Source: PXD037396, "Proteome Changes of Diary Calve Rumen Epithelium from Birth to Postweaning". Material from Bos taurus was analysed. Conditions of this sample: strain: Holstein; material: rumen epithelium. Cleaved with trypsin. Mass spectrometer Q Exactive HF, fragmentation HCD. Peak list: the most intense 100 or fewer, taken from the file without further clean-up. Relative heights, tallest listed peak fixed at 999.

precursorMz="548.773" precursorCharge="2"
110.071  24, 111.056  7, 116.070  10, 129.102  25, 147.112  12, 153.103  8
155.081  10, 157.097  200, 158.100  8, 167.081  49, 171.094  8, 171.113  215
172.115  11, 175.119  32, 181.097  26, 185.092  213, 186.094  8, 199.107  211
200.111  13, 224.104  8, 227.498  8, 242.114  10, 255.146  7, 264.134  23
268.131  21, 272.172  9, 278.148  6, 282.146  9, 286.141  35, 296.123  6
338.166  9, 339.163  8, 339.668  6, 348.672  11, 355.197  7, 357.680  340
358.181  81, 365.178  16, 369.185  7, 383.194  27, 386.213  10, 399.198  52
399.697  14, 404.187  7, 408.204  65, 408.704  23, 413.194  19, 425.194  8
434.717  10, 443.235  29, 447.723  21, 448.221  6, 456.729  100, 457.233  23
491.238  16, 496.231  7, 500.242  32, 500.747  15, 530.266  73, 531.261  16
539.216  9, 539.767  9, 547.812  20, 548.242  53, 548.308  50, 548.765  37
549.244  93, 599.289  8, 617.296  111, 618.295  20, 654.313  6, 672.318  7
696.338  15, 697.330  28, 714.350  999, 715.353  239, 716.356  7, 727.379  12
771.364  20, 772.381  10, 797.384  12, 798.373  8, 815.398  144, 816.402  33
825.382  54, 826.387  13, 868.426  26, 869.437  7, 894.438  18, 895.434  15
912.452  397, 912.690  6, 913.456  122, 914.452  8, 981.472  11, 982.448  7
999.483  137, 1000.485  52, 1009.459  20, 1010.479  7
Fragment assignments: y1 +R 175.119, y2 +P 272.172, y4 +GG 386.213, y5 +G 443.235, y6 +S 530.266, y7 +S 617.296, y8 +P 714.350, y8^2 357.680, y9 +T 815.398, y9^2 408.204, y10 +P 912.452, y10^2 456.729, y11 +S 999.483, y11^2 500.242, b2 +PS 185.092, b3 +P 282.146, b4 +T 383.194, b7 +PSS 654.313, y2-NH3 255.146, y4-NH3 369.185, y7-H2O 599.289, y8-H2O 696.338, y8-NH3 697.330, y8-H2O^2 348.672, y9-H2O 797.384, y9-NH3 798.373, y9-H2O^2 399.198, y10-H2O 894.438, y10-H2O^2 447.723, y11-H2O 981.472, y11-NH3 982.448, y11-H2O^2 491.238, b2-H2O 167.081, b3-H2O 264.134, b4-H2O 365.178, a2 157.097, a4 355.197, precursor-H2O^2 539.767, int(GP) 155.081, int(PT-CO) 171.113, int(PT-H2O) 181.097, int(PT) 199.107, int(SPT) 286.141, a2 M+1 158.100, int(PT-CO) M+1 172.115, b2 M+1 186.094, int(PT) M+1 200.111, y8^2 M+1 358.181, y9-H2O^2 M+1 399.697, y9^2 M+1 408.704, y10-H2O^2 M+1 448.221, y10^2 M+1 457.233, y11^2 M+1 500.747, y7 M+1 618.295, y8 M+1 715.353, y8 M+2 716.356, y9 M+1 816.402, y10-H2O M+1 895.434, y10 M+1 913.456, y10 M+2 914.452, y11 M+1 1000.485
Leading candidate: PSPTPSSGGGPR (confidence 99%)
Matched intensity: 87%
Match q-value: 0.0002
From protein: Protein-glutamine gamma-glutamyltransferase K (TGM1, F1MBB7)
Position in protein: 2-13
Taxon: Bos taurus
Stretches of unproven order: none